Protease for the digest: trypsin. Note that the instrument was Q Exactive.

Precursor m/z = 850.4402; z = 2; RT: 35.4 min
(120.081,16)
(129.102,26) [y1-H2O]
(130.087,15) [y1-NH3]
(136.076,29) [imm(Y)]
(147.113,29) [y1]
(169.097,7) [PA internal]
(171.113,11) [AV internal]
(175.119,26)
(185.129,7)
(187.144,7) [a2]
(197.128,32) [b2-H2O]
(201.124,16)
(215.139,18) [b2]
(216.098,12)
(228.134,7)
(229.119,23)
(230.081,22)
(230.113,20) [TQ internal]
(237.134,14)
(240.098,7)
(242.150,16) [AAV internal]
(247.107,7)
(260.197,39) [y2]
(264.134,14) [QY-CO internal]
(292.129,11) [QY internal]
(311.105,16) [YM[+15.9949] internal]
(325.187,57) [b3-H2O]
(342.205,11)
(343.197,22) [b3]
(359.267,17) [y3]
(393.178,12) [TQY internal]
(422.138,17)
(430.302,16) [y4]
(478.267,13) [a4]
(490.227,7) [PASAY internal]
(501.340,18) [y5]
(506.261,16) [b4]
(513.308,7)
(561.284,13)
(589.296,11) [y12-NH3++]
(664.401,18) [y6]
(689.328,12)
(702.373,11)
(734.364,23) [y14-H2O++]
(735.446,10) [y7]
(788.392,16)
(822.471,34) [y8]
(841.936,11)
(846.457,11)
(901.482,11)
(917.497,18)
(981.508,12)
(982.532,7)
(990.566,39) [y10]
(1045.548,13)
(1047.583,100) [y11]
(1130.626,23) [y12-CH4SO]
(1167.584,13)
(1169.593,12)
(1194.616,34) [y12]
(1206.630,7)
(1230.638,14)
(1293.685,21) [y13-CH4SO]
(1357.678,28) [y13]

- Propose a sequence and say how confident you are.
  {"LTQYM[+15.9949]GPASAYAAVLK": "99%"}

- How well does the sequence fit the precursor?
  m/z calculated: 850.4398. Resulting error: +0.4 ppm.

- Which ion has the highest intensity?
  You are looking at y11 at m/z 1047.583, which corresponds to the last 11 residues (GPASAYAAVLK), charge 1+.

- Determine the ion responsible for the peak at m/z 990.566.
  Peak at m/z 990.566, assigned y10: the last 10 residues (PASAYAAVLK), charge 1+.